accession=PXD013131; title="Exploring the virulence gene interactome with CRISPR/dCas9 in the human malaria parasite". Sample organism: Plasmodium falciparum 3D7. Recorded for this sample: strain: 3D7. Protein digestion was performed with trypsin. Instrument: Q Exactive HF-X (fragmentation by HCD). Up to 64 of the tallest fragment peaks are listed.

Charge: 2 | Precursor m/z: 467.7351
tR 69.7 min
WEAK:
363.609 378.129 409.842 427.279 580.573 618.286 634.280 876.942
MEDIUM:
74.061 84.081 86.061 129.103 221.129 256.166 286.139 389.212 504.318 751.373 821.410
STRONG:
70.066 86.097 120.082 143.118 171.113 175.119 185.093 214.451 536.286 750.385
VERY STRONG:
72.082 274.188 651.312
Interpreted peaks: y1 (175.119); y2 (274.188); y3 (389.212); y4 (536.286); y5 (651.312); y6 (750.385); y7 (821.410); b2 (185.093); y5-NH3 (634.280); a1 (86.061); a3 (256.166); AV-CO internal (143.118); AV internal (171.113); AVD internal (286.139); DFD internal (378.129); immonium V (72.082); immonium F (120.082)
Proposed sequence: (+42.01)-AAVDFDVR, almost certain
Share of listed intensity explained: 78% | Cleavages seen: 7 of 7 | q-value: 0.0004 | Organism: Plasmodium falciparum